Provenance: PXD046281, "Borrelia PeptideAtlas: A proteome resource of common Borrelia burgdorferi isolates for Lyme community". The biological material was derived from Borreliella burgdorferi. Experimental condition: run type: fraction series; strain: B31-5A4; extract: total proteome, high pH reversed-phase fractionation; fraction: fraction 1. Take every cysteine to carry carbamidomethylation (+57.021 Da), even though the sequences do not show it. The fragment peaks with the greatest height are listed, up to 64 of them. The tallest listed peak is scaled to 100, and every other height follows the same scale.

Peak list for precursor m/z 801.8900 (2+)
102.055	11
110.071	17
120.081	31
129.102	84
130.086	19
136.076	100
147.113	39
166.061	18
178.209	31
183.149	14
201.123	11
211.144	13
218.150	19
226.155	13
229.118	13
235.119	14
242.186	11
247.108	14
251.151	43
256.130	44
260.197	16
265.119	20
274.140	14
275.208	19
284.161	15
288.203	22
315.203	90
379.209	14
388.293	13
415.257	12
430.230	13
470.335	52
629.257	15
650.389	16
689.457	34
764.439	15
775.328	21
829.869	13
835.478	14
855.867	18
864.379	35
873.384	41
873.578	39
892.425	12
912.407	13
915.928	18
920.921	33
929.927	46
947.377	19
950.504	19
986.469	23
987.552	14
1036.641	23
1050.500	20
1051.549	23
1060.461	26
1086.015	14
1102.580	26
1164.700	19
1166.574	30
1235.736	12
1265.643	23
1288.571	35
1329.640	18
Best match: SSVYDTDAFM[Oxidation]PIIK
Assignment confidence: high
Elemental formula: C72H111N15O24S
Mass error: +0.5 ppm
Stretches of unproven order: S1-V3, F9-M10, P11-I12
Ions assigned:
m/z 120.081: immonium F
m/z 129.102: y1-H2O
m/z 130.086: y1-NH3
m/z 136.076: immonium Y
m/z 147.113: y1
m/z 242.186: y2-H2O
m/z 256.130: b3-H2O
m/z 260.197: y2
m/z 274.140: b3
m/z 470.335: y4
m/z 764.439: y6
m/z 835.478: y7
m/z 950.504: y8
m/z 987.552: y9-CH4SO
m/z 1051.549: y9
m/z 1102.580: y10-CH4SO
m/z 1166.574: y10
m/z 1265.643: y11-CH4SO
m/z 1329.640: y11